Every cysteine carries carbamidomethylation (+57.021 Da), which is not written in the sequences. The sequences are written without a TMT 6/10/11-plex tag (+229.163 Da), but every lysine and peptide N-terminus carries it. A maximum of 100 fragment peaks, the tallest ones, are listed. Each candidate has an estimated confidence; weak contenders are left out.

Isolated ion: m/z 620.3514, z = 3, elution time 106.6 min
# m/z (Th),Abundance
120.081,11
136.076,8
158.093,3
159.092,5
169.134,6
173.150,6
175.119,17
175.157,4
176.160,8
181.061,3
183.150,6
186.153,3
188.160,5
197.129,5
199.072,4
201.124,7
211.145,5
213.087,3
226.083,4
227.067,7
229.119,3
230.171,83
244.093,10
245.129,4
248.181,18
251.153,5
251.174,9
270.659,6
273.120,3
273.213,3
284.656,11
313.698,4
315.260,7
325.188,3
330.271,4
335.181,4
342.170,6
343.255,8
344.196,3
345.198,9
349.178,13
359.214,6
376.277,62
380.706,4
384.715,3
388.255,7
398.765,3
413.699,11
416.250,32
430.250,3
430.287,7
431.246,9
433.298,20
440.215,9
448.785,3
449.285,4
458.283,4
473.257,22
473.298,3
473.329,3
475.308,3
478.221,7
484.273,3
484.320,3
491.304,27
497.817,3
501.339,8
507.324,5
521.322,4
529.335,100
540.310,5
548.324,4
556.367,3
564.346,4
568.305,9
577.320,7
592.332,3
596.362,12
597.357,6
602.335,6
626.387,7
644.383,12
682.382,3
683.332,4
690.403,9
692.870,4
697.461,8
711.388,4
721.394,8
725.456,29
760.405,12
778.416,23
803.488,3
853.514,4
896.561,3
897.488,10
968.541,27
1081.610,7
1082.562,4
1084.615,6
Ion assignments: 376.28 y1 +K, 491.30 y2 +D, 721.39 y4 +TE, 778.42 y5 +G, 416.25 b1 +W, 529.34 b2 +L, 626.39 b3 +P, 725.46 b4 +V, 853.51 b5 +Q, 968.54 b6 +D, 473.30 y2-H2O, 602.34 y3-H2O, 760.41 y5-H2O, 380.71 y5-H2O++, 388.26 a1, 501.34 a2, 697.46 a4, 325.19 internal-PVQ, 440.22 internal-PVQD, 159.09 imm(W), 230.17 intact tag
Interpretation: WLPVQDLGTEDK
Confidence: 99%
Monoisotopic mass: 1858.0242 Da | Error: +4.4 ppm | Explained intensity: 49% | Bond coverage: 10 of 11 | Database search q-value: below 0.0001 | Protein: Signal peptidase complex subunit 1 (Spcs1, Q9D958) | Species: Mus musculus

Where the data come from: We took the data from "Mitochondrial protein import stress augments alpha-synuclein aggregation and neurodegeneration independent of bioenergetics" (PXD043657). In terms of species, the sample is from Mus musculus. Digestion protease: trypsin. Measurements were performed with Orbitrap Fusion Lumos as the instrument.